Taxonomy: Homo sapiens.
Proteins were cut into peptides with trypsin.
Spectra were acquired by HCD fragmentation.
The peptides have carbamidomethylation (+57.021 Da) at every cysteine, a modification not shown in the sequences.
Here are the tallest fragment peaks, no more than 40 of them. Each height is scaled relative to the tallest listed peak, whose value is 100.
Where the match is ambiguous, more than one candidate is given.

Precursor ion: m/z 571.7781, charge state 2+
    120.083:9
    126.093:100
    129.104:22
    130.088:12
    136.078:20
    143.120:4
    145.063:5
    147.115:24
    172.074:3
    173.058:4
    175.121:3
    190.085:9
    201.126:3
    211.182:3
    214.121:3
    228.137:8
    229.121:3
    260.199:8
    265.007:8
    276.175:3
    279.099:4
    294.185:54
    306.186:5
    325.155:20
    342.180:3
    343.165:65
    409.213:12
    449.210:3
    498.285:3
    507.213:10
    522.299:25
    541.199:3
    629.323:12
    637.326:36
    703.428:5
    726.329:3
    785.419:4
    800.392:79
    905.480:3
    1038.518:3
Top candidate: [Carbamyl]-NGKYDLDFK
Estimated probability: 85%
Alternatives: none found
Modifications: carbamylation on the N-terminus
Error: +1.1 ppm
Matched intensity: 52%
Backbone bonds with an ion: 6 of 8
Protein's organism: Homo sapiens
Measured neutral mass: 1141.542 Da
Ion assignments:
147.115 → y1
294.185 → y2
409.213 → y3
522.299 → y4
637.326 → y5
800.392 → y6
129.104 → y1-18
130.088 → y1-17
276.175 → y2-18
201.126 → int. DL-28
229.121 → int. DL
279.099 → int. YD
507.213 → int. YDLD
120.083 → imm(F)
136.078 → imm(Y)